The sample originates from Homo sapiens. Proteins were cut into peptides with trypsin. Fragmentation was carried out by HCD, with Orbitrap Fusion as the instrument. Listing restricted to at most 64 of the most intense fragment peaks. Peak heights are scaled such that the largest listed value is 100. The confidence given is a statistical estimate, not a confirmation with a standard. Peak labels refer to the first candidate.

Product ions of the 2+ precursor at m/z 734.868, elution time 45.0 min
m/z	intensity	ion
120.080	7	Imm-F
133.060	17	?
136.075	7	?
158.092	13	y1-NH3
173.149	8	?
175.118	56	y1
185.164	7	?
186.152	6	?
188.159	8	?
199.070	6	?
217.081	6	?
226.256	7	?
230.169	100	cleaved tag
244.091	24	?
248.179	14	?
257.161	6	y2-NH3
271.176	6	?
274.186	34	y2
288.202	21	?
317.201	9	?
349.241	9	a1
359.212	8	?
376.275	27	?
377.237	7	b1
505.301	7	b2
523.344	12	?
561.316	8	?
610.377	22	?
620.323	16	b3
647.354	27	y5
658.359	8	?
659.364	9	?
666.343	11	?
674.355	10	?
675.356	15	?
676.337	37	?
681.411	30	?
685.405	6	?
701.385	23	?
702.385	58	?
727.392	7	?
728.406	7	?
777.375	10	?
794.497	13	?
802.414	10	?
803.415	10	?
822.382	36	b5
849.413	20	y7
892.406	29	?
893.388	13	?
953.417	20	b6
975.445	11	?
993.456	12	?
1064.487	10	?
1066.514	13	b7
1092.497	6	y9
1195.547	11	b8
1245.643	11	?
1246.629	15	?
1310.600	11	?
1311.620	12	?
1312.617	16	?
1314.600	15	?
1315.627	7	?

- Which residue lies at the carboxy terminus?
  Arginine, symbol R.

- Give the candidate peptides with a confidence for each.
  (tmt)-FQDSDMLEVR
Confidence: 99%
Could also be: none found